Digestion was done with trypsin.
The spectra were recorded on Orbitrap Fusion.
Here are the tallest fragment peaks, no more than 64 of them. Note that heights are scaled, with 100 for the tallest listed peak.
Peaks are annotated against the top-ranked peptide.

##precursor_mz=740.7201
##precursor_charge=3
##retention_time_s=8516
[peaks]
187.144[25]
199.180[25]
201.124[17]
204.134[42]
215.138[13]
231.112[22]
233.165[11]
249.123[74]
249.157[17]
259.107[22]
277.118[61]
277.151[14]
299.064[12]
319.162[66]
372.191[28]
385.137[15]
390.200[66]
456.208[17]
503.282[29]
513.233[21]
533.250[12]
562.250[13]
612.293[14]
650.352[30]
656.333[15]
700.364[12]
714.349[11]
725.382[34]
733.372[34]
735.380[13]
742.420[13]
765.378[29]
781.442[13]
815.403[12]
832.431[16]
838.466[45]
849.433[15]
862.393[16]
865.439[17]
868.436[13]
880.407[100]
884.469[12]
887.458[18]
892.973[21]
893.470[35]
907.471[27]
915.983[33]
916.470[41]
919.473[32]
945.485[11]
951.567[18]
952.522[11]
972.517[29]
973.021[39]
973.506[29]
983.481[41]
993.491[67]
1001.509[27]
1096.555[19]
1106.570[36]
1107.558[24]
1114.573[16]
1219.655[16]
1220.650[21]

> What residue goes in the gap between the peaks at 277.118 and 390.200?
Gap 113.082: leucine or isoleucine (L/I), residue mass 113.084.

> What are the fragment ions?
204.134 y2, 319.162 y3, 503.282 y5, 650.352 y6, 765.378 y7, 880.407 y8, 993.491 y9, 1106.570 y10, 1219.655 y11, 887.458 y16^2, 972.517 y18^2, 277.118 b2, 390.200 b3, 1001.509 b9, 1114.573 b10, 915.983 b16^2, 862.393 y8-H2O, 259.107 b2-H2O, 372.191 b3-H2O, 983.481 b9-H2O, 1096.555 b10-H2O, 907.471 b16-NH3^2, 249.123 a2, 385.137 internal GPDD, 456.208 internal PDDK, 973.021 y18^2 isotope, 1220.650 y11 isotope

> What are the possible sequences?
EFLGPDDKVLLIDDFLAN(deam)GK, 99%